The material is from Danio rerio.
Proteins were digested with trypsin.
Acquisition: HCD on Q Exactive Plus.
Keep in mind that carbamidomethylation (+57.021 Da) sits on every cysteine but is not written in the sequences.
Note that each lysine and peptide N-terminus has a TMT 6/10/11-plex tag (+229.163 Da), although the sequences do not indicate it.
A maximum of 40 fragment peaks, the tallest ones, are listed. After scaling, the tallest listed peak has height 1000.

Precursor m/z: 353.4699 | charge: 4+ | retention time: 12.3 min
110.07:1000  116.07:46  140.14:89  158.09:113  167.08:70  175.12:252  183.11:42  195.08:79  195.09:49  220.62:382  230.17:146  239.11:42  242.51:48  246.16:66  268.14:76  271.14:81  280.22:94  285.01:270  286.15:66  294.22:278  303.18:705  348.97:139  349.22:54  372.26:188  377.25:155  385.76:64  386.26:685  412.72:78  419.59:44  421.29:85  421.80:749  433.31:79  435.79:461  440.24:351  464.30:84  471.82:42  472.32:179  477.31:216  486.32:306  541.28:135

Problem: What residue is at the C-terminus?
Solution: R (arginine).

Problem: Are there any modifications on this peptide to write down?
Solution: No, none.

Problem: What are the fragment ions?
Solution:
y1 175.12
y2 246.16
y3 303.18
y4 440.24
y4^2+ 220.62
y5 541.28
y5^2+ 271.14
y8^2+ 412.72
b1^2+ 294.22
b3^2+ 386.26
b4^2+ 435.79
b5^2+ 486.32
y1-17 158.09
y3-17 286.15
b3-18^2+ 377.25
b5-18^2+ 477.31
p-18^4+ 348.97
p-17^4+ 349.22
int(HG) 195.09
int(TH) 239.11
imm H 110.07
intact tag 230.17

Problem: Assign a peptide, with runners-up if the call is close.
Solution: KPSVTHGAR [99%]

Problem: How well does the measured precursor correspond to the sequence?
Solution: The mass error is -0.3 ppm, as the calculated m/z is 353.4700.

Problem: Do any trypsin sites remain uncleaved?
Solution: The peptide contains none.

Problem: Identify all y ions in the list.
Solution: y1, y2, y3, y4, y5 and y8.

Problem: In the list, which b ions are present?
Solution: b1, b3, b4 and b5.